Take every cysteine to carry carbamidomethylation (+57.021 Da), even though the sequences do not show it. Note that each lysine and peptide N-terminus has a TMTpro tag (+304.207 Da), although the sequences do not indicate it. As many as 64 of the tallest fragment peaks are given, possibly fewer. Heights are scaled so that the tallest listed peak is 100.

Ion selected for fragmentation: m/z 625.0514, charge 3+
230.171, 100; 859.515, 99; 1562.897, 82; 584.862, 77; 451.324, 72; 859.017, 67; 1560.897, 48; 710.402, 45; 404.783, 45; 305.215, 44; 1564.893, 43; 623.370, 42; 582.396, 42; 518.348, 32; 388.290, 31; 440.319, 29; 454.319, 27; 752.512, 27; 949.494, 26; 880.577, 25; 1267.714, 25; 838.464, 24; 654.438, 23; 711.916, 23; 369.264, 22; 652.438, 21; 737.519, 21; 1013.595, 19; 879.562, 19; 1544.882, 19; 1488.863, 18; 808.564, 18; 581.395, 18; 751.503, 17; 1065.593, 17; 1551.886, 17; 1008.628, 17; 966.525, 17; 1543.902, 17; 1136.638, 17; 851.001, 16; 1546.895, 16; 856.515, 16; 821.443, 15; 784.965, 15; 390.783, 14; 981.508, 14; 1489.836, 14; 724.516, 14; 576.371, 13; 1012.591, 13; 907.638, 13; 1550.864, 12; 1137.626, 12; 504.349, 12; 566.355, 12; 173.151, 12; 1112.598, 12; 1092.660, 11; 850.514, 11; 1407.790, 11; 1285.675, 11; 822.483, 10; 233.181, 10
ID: KAVQQSGDK (0.99)
PTMs: only the fixed ones; Calculated mass: 1872.1250 Da; Precursor mass error: +3.9 ppm; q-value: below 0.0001; Protein: UPF0729 protein C18orf32 homolog (Q91WE4); Species: Mus musculus; Precursor neutral mass: 1872.132 Da; Stretches of unproven order: none
Explained peaks:
ion	m/z
whole tag	305.215
b(1)²⁺	369.264
b(2)²⁺	404.783
y(1)	451.324
b(3)²⁺	454.319
b(4)²⁺	518.348
y(2)	566.355
y(3)	623.370
y(4)	710.402
b(8)²⁺	711.916
b(1)	737.519
b(2)	808.564
y(5)-NH3	821.443
y(5)	838.464
b(3)	907.638
y(6)-NH3	949.494
y(6)	966.525
y(7)	1065.593
y(8)	1136.638

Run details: This sample is of Mus musculus origin. Experimental condition: material: medial prefrontal cortex. enzyme=trypsin. Data acquired on Orbitrap Fusion Lumos.